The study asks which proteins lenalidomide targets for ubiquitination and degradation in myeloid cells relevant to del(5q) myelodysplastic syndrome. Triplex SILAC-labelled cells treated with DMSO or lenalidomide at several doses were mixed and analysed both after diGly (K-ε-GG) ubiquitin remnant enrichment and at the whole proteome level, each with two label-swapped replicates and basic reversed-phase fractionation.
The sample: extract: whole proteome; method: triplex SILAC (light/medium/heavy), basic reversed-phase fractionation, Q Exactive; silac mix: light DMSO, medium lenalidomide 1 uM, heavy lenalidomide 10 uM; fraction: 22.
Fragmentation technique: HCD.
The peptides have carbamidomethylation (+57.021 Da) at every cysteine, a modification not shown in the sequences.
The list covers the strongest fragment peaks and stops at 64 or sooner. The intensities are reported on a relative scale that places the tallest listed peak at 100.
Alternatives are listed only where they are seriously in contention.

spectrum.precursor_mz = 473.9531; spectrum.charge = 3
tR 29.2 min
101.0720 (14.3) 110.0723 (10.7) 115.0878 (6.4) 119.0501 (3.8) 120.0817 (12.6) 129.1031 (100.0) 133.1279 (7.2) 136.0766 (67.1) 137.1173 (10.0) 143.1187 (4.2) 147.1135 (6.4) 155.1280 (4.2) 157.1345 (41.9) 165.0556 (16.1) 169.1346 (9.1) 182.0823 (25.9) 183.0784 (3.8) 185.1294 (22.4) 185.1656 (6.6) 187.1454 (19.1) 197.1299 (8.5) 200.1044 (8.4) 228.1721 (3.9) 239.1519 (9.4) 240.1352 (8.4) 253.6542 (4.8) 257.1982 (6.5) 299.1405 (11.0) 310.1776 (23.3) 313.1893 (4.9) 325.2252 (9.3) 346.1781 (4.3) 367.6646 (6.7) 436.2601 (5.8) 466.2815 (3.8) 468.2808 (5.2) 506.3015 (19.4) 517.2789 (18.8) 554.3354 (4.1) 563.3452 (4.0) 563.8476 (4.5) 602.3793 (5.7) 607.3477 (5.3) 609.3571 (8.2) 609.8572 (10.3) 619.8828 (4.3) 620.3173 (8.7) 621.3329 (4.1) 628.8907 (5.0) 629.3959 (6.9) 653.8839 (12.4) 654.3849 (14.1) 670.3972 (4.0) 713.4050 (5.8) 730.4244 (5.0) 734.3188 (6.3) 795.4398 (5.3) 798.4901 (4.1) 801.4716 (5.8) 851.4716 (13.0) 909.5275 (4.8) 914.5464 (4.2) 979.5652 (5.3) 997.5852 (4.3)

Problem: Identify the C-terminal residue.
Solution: The residue is tyrosine (Y).

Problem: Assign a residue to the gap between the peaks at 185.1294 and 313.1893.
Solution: Spacing 128.0599 -> glutamine (Q), residue mass 128.0586.

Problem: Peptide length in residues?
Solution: 12 residues.

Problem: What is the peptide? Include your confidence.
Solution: LAQKKPFTPVKY - 0.99

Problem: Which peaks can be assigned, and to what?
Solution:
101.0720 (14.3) [imm Q] 110.0723 (10.7) [unknown] 115.0878 (6.4) [unknown] 119.0501 (3.8) [unknown] 120.0817 (12.6) [imm F] 129.1031 (100.0) [unknown] 133.1279 (7.2) [unknown] 136.0766 (67.1) [imm Y] 137.1173 (10.0) [unknown] 143.1187 (4.2) [unknown] 147.1135 (6.4) [unknown] 155.1280 (4.2) [unknown] 157.1345 (41.9) [a2] 165.0556 (16.1) [unknown] 169.1346 (9.1) [internal-PV-CO] 182.0823 (25.9) [y1] 183.0784 (3.8) [unknown] 185.1294 (22.4) [b2] 185.1656 (6.6) [unknown] 187.1454 (19.1) [unknown] 197.1299 (8.5) [internal-PV] 200.1044 (8.4) [internal-AQ] 228.1721 (3.9) [internal-VK] 239.1519 (9.4) [unknown] 240.1352 (8.4) [unknown] 253.6542 (4.8) [y4++] 257.1982 (6.5) [internal-KK] 299.1405 (11.0) [unknown] 310.1776 (23.3) [y2] 313.1893 (4.9) [b3] 325.2252 (9.3) [internal-PVK] 346.1781 (4.3) [internal-PFT] 367.6646 (6.7) [unknown] 436.2601 (5.8) [y11+++] 466.2815 (3.8) [unknown] 468.2808 (5.2) [parent-NH3+++] 506.3015 (19.4) [y4] 517.2789 (18.8) [unknown] 554.3354 (4.1) [y9++] 563.3452 (4.0) [unknown] 563.8476 (4.5) [unknown] 602.3793 (5.7) [unknown] 607.3477 (5.3) [y5] 609.3571 (8.2) [y10-H2O++] 609.8572 (10.3) [y10-NH3++] 619.8828 (4.3) [b11++] 620.3173 (8.7) [unknown] 621.3329 (4.1) [unknown] 628.8907 (5.0) [unknown] 629.3959 (6.9) [unknown] 653.8839 (12.4) [y11++] 654.3849 (14.1) [y11++ isotope] 670.3972 (4.0) [internal-PFTPVK] 713.4050 (5.8) [unknown] 730.4244 (5.0) [unknown] 734.3188 (6.3) [unknown] 795.4398 (5.3) [unknown] 798.4901 (4.1) [unknown] 801.4716 (5.8) [unknown] 851.4716 (13.0) [y7] 909.5275 (4.8) [unknown] 914.5464 (4.2) [b8] 979.5652 (5.3) [y8] 997.5852 (4.3) [unknown]